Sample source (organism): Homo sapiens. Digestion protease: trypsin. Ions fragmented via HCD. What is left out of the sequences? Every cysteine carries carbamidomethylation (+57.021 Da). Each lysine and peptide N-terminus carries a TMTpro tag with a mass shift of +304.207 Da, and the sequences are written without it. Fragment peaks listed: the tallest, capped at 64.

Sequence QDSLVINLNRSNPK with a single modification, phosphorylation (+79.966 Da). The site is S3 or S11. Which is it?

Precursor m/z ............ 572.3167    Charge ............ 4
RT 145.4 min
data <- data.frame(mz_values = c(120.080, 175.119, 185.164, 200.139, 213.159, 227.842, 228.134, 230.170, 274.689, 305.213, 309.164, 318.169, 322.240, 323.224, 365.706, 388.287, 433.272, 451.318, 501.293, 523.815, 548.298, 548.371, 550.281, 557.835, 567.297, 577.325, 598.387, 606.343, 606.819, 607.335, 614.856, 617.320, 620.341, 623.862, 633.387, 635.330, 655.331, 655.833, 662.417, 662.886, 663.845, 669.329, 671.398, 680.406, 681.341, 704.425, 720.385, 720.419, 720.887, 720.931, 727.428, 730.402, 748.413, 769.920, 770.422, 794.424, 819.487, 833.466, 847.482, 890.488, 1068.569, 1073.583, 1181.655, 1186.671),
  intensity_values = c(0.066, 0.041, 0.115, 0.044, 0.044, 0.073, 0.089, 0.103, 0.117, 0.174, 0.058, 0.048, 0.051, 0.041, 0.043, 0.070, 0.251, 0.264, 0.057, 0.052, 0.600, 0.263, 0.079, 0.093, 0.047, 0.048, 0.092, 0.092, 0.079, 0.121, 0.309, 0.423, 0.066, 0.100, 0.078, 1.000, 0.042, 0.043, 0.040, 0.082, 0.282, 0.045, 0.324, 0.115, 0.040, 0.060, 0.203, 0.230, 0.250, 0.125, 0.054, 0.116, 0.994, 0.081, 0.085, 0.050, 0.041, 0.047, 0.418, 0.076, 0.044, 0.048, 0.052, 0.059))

It is S11, and not S3, that fits b3 at 635.330, b4 at 748.413 and b5 at 847.482. Modified at S11: QDSLVINLNRS[+79.9663]NPK.

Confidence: 99%
Interpreted peaks: 185.164 = LV-CO internal, 200.139 = IN-CO internal, 213.159 = LV internal, 228.134 = IN internal, 274.689 = y2++, 305.213 = tag ion, 433.272 = b1, 451.318 = y1, 501.293 = y6-H3PO4++, 548.298 = b2, 548.371 = y2, 550.281 = y6++, 557.835 = y7-H3PO4++, 606.819 = y7++, 607.335 = a3, 614.856 = y8-H3PO4++, 617.320 = b3-H2O, 635.330 = b3, 655.331 = y8-NH3++, 655.833 = y8-NH3++ M+1, 662.417 = y3, 663.845 = y8++, 671.398 = y9-H3PO4++, 720.385 = y9++, 720.419 = b10-H2O++, 720.887 = y9++ M+1, 720.931 = y10-H3PO4++, 730.402 = b4-H2O, 748.413 = b4, 769.920 = y10++, 770.422 = y10++ M+1, 819.487 = a5, 847.482 = b5